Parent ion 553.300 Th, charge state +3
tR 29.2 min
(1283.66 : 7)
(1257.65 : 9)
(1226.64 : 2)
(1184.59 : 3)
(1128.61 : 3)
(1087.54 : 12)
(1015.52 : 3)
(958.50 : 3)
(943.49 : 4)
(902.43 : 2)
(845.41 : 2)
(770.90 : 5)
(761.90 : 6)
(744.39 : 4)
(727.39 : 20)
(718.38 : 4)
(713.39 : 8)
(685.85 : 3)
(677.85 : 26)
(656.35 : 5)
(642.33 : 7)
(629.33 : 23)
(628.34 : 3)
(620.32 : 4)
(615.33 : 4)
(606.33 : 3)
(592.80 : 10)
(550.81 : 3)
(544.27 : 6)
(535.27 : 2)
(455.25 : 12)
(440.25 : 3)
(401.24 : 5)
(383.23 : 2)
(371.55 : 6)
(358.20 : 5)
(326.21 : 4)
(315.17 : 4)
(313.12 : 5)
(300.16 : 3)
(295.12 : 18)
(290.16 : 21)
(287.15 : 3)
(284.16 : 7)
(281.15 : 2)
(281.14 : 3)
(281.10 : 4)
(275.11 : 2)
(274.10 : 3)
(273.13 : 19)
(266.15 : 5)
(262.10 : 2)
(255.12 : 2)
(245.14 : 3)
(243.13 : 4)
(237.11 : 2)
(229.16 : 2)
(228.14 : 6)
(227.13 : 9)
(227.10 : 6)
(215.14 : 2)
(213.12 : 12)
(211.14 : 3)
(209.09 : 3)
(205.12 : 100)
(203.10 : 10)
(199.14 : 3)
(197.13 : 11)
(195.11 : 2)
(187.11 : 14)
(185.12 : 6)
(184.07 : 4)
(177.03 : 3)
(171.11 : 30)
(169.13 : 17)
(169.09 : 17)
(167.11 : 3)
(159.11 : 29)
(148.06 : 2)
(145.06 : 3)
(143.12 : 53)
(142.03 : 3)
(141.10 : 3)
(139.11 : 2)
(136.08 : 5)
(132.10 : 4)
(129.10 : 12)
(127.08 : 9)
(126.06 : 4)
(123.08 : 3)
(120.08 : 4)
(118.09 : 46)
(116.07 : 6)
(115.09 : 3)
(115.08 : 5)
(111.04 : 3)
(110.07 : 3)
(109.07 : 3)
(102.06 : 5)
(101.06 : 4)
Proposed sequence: AVGSGGKGKSGEIEPVSV (99%)
Modifications: none
Elemental formula: C70H120N20O26
Theoretical neutral mass: 1656.8683 Da
Intensity explained: 53%
Bond coverage: 9 of 17
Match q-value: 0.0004
Precursor neutral mass: 1656.878 Da
Peak labels: 102.06 is immonium E | 118.09 is y1 | 143.12 is a2 | 145.06 is internal-GS | 169.13 is internal-PV-CO | 171.11 is b2 | 187.11 is y2-H2O | 197.13 is internal-PV | 205.12 is y2 | 209.09 is internal-EP-H2O | 215.14 is internal-EI-CO | 227.10 is internal-EP | 228.14 is b3 | 243.13 is internal-EI | 266.15 is internal-PVS-H2O | 274.10 is internal-SGE | 284.16 is internal-PVS | 300.16 is internal-GEI | 315.17 is b4 | 383.23 is y4-H2O | 401.24 is y4 | 620.32 is b14-H2O^2 | 629.33 is b14^2 | 677.85 is b15^2 | 718.38 is b16-H2O^2 | 727.39 is b16^2 | 744.39 is y16^2 | 761.90 is b17-H2O^2 | 770.90 is b17^2 | 1015.52 is b12 | 1128.61 is b13 | 1257.65 is b14

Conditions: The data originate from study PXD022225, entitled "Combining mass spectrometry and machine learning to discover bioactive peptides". The origin of the sample is Mus musculus. Sample details: material: brain; strain: C57BL/KS; genotype: Lepr db/+; health: lean control; time: age 15 weeks. The samples were not digested with a protease. Fragmentation: HCD.